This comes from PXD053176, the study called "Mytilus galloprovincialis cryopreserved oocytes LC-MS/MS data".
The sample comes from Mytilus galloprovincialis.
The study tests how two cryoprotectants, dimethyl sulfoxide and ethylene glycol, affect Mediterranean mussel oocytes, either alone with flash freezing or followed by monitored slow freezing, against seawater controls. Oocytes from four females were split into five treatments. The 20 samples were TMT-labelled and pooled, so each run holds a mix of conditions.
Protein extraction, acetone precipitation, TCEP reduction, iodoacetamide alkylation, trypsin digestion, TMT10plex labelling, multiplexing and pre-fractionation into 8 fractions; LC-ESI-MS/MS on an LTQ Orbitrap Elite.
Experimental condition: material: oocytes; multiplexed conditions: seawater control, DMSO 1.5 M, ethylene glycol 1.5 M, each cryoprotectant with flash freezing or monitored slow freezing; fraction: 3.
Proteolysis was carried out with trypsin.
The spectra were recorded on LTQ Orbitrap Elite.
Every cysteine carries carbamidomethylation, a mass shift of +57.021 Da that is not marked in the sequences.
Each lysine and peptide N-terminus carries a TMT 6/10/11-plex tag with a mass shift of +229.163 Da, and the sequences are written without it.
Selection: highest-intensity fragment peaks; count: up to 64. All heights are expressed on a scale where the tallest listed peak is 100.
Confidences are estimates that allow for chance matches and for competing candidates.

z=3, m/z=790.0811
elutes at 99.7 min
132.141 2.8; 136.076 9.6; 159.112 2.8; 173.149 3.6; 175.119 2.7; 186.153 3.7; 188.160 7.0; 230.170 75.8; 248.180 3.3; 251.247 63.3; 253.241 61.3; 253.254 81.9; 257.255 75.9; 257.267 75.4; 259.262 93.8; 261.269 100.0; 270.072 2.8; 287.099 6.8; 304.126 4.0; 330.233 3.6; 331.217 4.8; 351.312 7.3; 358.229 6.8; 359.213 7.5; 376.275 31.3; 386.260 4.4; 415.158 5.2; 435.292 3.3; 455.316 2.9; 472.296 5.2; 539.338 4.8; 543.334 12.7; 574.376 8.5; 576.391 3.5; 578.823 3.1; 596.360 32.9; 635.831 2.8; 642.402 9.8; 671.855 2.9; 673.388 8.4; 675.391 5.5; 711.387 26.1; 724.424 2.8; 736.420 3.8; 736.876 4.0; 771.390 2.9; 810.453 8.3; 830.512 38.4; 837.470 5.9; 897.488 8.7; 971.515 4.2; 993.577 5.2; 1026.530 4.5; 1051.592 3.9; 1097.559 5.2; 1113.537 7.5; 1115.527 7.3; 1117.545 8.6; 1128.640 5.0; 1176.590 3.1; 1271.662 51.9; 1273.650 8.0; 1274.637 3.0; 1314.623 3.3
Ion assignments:
376.275 → y1
539.338 → y2
596.360 → y3
711.387 → y4
810.453 → y5
897.488 → y6
1026.530 → y7
1097.559 → y8
358.229 → b1
830.512 → b3
993.577 → b4
578.823 → b5++
1271.662 → b6
671.855 → b7++
330.233 → a1
136.076 → imm. Y
230.170 → whole tag
Best match: QKDYYDAESVDGYK
How sure: 0.99
Alternative assignments: none found
Modified residues: only the fixed ones; Formula: C98[13C]12H165N20[15N]3O34; Matched intensity: 30%; Bond coverage: 12 of 13; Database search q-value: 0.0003; From protein: GPI-anchor transamidase component GPAA1 (MGAL_10B049340, A0A8B6FPW3); Order not fixed by the main ion series: K2-D3